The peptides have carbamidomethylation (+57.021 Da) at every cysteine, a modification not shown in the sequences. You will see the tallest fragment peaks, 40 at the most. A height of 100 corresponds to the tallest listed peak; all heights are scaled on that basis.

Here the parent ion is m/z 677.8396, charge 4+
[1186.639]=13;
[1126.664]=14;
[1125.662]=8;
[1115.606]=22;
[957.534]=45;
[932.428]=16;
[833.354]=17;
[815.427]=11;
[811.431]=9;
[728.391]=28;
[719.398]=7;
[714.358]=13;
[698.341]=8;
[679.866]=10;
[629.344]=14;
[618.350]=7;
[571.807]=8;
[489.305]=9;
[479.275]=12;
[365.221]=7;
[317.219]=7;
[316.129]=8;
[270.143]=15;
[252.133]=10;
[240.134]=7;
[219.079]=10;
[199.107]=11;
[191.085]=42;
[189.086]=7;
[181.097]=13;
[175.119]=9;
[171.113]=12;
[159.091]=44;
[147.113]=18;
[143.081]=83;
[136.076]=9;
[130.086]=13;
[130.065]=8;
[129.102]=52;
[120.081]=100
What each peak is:
- 120.08: F immonium
- 129.10: y1-H2O
- 130.09: y1-NH3
- 143.08: int(AA)
- 147.11: y1
- 159.09: W immonium
- 171.11: int(GL)
- 181.10: int(PT-H2O)
- 191.09: a2
- 199.11: int(PT)
- 219.08: b2
- 252.13: int(PTA-H2O)
- 270.14: int(PTA)
- 316.13: int(WE)
- 317.22: y3
- 479.28: y9^2+
- 489.31: y5
- 618.35: y6
- 629.34: y13^2+
- 679.87: y14^2+
- 719.40: y15-H2O^2+
- 728.39: y15^2+
- 815.43: y17^2+
- 833.35: b7
- 932.43: b8
- 957.53: y9
- 1115.61: y11
- 1186.64: y12
Hits:
  SMWEKGNVFSSPTAAGTPNKETAGLK (99%)
PTMs: none; Chemical formula: C118H186N32O39S; Theoretical neutral mass: 2707.3276 Da; Precursor mass error: +0.6 ppm; Intensity explained: 86%; Bond coverage: 14 of 25

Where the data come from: Sample origin: Homo sapiens. Proteins were digested with trypsin. MS/MS fragmentation: HCD.